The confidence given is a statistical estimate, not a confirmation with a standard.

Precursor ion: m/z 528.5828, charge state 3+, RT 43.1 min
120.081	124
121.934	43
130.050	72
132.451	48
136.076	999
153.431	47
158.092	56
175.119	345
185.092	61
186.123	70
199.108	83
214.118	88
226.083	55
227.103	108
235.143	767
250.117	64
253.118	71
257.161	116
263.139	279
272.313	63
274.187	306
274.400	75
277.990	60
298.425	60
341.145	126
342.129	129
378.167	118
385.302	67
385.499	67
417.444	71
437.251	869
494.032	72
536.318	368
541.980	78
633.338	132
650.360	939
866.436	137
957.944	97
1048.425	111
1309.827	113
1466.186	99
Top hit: YVDPENSENVYVR (confidence 99%)
Modifications: none; Precursor mass error: +0.1 ppm; Bond coverage: 8 of 12; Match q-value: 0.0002; From protein: H-NS histone family protein (THSYN_07595, A0A2K8U5J4); Location: 86-98; Protein's organism: Candidatus Thiodictyon; Neutral mass: 1582.727 Da
Peak labels: 136.076 immonium Y, 158.092 y1-17, 175.119 y1, 186.123 internal-NV-28, 199.108 internal-PE-28, 214.118 internal-NV, 227.103 internal-PE, 235.143 a2, 257.161 y2-17, 263.139 b2, 274.187 y2, 341.145 internal-PEN, 342.129 internal-DPE, 378.167 b3, 437.251 y3, 536.318 y4, 633.338 y5-17, 650.360 y5, 866.436 y7, 1048.425 b9

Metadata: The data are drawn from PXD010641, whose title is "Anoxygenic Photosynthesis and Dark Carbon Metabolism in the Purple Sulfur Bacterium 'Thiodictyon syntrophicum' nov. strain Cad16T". Sample organism: Candidatus Thiodictyon syntrophicum str. Cad16. Cell pellets lysed in sodium deoxycholate, sonicated, digested with iST kit; nanoLC C18 column, Q Exactive DDA, label-free quantification with MaxQuant. Conditions of this sample: strain: Cad16T; genome: GCA_002813775.1; material: cells from in situ dialysis bag culture; medium: autotrophic Pfennig's medium II; setting: Lake Cadagno chemocline, in situ. Digestion of the proteins employed trypsin. Which instrument and fragmentation? Q Exactive and HCD.